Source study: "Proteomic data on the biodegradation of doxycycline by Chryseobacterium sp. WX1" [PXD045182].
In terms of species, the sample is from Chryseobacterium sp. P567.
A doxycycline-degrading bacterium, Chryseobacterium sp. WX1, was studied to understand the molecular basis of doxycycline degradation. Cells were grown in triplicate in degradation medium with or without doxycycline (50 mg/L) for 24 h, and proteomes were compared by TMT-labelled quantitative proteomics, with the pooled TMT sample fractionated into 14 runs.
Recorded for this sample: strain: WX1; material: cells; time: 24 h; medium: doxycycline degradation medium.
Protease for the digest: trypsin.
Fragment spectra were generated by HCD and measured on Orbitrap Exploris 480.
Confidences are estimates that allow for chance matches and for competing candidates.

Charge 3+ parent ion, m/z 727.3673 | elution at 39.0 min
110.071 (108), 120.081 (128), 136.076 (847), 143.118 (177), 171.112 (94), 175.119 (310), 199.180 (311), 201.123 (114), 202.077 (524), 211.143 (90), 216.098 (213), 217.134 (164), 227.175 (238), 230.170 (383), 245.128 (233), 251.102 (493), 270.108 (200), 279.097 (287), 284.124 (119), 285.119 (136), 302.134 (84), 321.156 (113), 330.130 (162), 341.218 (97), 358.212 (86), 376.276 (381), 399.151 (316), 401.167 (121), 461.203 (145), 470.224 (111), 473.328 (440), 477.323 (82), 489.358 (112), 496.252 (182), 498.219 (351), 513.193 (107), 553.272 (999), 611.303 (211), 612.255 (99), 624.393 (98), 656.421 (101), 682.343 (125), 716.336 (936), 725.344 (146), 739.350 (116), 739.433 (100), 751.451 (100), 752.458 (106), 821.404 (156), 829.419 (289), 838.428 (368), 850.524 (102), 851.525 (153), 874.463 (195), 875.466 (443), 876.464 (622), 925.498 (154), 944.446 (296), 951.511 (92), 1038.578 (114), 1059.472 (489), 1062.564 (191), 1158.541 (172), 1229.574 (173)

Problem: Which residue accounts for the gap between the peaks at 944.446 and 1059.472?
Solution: That is a gap of 115.026, so it matches aspartate (D) (residue mass 115.027).

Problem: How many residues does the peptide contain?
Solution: 20 amino acid residues.

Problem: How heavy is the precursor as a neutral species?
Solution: Neutral mass = 3 × (m/z − 1.00728) = 2179.080 Da.

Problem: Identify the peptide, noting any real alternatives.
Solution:
* LLNPGDEVIAVDDLYGGTYR, 0.99

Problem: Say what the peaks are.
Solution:
136.076 → Imm-Y
143.118 → AV-CO internal
171.112 → AV internal
175.119 → y1
199.180 → a2
216.098 → GGT internal
227.175 → b2
270.108 → PGD internal
321.156 → y2-NH3
330.130 → VDD internal
341.218 → b3
399.151 → PGDE internal
401.167 → GDEV internal
496.252 → y4
498.219 → PGDEV internal
553.272 → y5
611.303 → PGDEVI internal
716.336 → y6
821.404 → b8-NH3
829.419 → y7
838.428 → b8
944.446 → y8
951.511 → b9
1059.472 → y9
1158.541 → y10
1229.574 → y11